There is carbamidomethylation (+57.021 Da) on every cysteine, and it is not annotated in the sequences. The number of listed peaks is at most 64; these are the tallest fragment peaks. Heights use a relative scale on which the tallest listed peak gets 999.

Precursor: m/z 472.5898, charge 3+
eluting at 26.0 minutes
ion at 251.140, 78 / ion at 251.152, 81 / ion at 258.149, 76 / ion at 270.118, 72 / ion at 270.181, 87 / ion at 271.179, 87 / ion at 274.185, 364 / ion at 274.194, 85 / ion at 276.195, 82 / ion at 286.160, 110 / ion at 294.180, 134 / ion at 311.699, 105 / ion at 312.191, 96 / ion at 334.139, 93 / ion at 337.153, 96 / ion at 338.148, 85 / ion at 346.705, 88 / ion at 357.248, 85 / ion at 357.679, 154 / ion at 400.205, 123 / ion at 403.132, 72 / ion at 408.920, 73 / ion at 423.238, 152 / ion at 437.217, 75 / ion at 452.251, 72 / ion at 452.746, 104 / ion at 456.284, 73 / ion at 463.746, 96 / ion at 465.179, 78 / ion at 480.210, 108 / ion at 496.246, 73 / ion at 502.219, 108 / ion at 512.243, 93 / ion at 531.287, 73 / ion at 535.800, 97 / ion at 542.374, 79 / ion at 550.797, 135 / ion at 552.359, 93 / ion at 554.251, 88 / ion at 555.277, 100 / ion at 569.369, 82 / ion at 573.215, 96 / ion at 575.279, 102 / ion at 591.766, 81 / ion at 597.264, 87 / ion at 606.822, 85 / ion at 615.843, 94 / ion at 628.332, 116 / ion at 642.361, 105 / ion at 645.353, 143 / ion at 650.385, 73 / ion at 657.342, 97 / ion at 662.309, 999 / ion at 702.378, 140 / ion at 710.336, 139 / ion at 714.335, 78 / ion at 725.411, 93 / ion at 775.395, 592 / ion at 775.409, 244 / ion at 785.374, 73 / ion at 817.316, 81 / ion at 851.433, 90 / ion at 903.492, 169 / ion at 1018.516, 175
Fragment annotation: y2 +VR at 274.185 | y5 +DAD at 575.279 | y6 +S at 662.309 | y7 +I at 775.395 | y8 +K at 903.492 | y8++ at 452.251 | y9 +D at 1018.516 | y11++ +IV at 615.843 | y12-H2O++ at 642.361 | b5-NH3 at 496.246 | a3 at 271.179 | internal-IVDK at 456.284
What it could be:
1) NAIVDKISDADVR - almost certain
PTMs: none
Formula: C59H102N18O22
Calculated monoisotopic mass: 1414.7416 Da
Matched intensity: 36%
Backbone bonds with an ion: 7 of 12
Source protein: Parvulin-like PPIase (BruAb1_1919, Q57AV6)
Protein positions: 144-156
Measured neutral mass: 1414.748 Da
Order taken from the database: N1-A2, I3-V4, D9-D11, V12-R13

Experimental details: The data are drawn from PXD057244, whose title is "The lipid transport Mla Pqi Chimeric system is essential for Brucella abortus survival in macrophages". The sample was obtained from Brucella abortus. Sample conditions: material: cell lysate; extract: Strep-tag affinity pull-down of MpcA (MagStrep XT beads). The protease here was trypsin. Instrument | timsTOF Pro.